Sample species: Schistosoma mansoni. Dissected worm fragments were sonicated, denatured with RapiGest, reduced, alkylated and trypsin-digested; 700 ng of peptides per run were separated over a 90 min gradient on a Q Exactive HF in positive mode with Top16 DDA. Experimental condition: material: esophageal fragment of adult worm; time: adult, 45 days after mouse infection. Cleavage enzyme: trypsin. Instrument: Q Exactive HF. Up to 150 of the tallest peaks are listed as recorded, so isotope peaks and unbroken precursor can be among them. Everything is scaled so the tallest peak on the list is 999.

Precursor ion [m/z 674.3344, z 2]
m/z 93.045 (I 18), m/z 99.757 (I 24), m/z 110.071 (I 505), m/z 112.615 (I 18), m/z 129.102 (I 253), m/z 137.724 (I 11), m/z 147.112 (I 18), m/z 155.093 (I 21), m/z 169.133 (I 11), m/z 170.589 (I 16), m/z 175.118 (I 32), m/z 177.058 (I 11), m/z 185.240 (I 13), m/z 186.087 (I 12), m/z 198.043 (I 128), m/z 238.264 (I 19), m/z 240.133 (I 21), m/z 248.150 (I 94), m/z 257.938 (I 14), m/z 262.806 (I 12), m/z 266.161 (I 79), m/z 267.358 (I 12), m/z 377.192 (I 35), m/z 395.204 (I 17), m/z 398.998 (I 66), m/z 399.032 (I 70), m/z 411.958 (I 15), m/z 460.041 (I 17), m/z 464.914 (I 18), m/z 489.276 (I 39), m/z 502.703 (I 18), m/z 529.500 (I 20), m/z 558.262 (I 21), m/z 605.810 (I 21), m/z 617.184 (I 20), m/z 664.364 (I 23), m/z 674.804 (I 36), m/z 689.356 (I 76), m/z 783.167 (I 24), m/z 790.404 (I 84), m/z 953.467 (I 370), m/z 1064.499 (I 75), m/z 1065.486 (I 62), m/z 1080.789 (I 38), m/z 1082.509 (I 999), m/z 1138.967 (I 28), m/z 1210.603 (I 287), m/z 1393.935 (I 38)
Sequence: HKEYTAEINSR, probability 0.99
PTMs: none; Chemical formula: C57H90N18O20; Explained intensity: 72%; Bond coverage: 7 of 10; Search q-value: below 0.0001; Observed mass: 1346.654 Da
Peaks accounted for:
110.071 imm. H
175.118 y1
248.150 b2-H2O
266.161 b2
377.192 b3-H2O
395.204 b3
489.276 y4
558.262 b4
605.810 y10++
689.356 y6
790.404 y7
953.467 y8
1064.499 y9-H2O
1065.486 y9-NH3
1082.509 y9
1210.603 y10